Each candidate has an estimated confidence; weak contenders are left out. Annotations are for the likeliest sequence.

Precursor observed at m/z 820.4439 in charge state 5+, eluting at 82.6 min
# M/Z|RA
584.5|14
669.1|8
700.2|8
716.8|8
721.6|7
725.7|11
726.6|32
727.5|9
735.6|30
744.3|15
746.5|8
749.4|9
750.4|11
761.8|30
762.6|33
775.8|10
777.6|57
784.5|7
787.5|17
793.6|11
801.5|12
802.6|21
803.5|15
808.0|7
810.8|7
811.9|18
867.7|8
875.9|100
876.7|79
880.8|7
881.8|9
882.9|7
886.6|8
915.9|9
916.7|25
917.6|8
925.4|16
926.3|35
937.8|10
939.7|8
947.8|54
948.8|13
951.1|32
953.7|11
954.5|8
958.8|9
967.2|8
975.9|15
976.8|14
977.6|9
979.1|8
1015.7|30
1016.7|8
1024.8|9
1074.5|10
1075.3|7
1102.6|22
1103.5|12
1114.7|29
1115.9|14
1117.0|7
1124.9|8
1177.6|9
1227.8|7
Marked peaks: 726.6 (y13 2+) | 875.9 (y16 2+) | 1102.6 (y21 2+) | 735.6 (y21 3+) | 1024.8 (b21 2+) | 1074.5 (b22 2+) | 1124.9 (b23 2+) | 1015.7 (b21-H2O 2+) | 953.7 (y27 3+ or y8)
Likeliest peptide: ALIVTADANEAVALSARNIPGVTVVEANGIN(+0.98)VLDVVNHEK picked at isotope +1 (prob. 40%); or ALIVTADANEAVALSARN(+0.98)IPGVTVVEAN(+0.98)GINVLDVVNHEK (prob. 15%); or ALIVTADAN(+0.98)EAVALSARNIPGVTVVEAN(+0.98)GINVLDVVNHEK (prob. 10%); or ALIVTADAN(+0.98)EAVALSARNIPGVTVVEANGINVLDVVN(+0.98)HEK (prob. 5%)
Measured neutral mass: 4097.183 Da (M+1 peak)

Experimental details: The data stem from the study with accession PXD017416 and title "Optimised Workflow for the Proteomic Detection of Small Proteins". This one is from Bacillus subtilis subsp. subtilis str. 168. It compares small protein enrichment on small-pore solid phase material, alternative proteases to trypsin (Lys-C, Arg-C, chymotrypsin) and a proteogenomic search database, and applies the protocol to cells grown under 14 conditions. Experimental condition: strain: 168 trp+; material: cells (intracellular proteins); extract: Lys-C digest; method: LTQ Orbitrap Elite, CID. Proteins were cut into peptides with trypsin. Fragmented by CID. Low-resolution MS/MS; allow 0.5 m/z on fragment masses.